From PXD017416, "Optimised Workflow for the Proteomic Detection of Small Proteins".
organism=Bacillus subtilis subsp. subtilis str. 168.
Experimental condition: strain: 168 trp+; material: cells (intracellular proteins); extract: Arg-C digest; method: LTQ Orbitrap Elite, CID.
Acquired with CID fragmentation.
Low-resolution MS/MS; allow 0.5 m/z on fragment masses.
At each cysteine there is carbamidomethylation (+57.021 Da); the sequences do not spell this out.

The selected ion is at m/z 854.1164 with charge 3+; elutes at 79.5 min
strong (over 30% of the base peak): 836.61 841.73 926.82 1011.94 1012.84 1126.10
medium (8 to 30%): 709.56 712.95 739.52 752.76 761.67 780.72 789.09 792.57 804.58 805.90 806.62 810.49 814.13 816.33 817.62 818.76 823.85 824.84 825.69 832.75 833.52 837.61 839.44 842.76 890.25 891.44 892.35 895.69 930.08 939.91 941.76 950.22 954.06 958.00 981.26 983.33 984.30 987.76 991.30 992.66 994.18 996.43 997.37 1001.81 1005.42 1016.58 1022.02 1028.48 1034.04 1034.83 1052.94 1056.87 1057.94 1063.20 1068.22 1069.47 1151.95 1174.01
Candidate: FYDIGIAVAADEGLVVPVVRDADR - probable
Error: -2.3 ppm | Cleavages seen: 9 of 23 | Species: Bacillus subtilis | Precursor neutral mass: 2559.327 Da | Order not shown by the fragments: F1-Y2, A7-V8, A10-D11, E12-V16, P17-R24
Peak identities: y13++ at 712.95; y15++ at 805.90; y16++ at 841.73; y18++ at 926.82; y19++ at 983.33; y20++ at 1011.94; y21++ at 1068.22; y22++ at 1126.10; b16++ at 817.62